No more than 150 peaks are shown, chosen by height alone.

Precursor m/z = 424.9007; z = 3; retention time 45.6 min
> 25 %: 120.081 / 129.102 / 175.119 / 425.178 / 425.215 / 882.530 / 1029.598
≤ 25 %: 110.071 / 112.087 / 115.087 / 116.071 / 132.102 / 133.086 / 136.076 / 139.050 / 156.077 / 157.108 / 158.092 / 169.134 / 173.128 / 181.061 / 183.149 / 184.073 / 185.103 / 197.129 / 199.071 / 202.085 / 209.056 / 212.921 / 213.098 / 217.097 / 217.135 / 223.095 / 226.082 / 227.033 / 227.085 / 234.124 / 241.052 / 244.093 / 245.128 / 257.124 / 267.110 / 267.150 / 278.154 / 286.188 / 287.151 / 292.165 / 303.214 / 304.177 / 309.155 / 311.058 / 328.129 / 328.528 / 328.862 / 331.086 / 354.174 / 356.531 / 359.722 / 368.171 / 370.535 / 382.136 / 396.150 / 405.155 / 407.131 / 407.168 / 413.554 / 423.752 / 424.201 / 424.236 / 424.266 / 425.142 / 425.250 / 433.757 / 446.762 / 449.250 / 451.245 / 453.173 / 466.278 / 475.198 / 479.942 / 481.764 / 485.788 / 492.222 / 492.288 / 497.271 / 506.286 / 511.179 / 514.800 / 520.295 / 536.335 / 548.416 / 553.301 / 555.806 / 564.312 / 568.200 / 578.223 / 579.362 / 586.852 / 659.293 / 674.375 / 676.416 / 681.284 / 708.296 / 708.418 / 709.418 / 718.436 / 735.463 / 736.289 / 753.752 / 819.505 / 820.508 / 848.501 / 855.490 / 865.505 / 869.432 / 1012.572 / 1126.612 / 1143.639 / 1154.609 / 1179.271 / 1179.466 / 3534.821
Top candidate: ENFFRIYKR - 99%
PTMs: none | Molecular formula: C60H89N17O14 | Mass error: +2.2 ppm | Backbone bonds with an ion: 8 of 8 | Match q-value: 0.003 | Taxon: Homo sapiens
Labelled peaks: 175.119 is y(1) | 303.214 is y(2) | 466.278 is y(3) | 579.362 is y(4) | 735.463 is y(5) | 882.530 is y(6) | 1029.598 is y(7) | 1143.639 is y(8) | 244.093 is b(2) | 157.108 is y(1)-H2O | 158.092 is y(1)-NH3 | 286.188 is y(2)-NH3 | 449.250 is y(3)-NH3 | 718.436 is y(5)-NH3 | 359.722 is y(5)-NH3++ | 865.505 is y(6)-NH3 | 1012.572 is y(7)-NH3 | 1126.612 is y(8)-NH3 | 226.082 is b(2)-H2O | 292.165 is internal-YK | 304.177 is internal-FR | 451.245 is internal-FFR | 112.087 is immonium R-NH3 | 120.081 is immonium F | 136.076 is immonium Y | 227.085 is b(2)-H2O isotope

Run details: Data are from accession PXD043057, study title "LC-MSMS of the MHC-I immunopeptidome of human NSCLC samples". Sample source (organism): Homo sapiens. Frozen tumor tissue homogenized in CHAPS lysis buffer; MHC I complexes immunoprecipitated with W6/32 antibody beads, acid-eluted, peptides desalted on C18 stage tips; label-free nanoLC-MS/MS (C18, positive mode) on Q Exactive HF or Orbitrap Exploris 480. Conditions of this sample: material: lung tumor tissue; clinical group: non-small cell lung carcinoma; extract: MHC class I immunoprecipitation (W6/32), eluted peptides. The peptides were measured without protease digestion.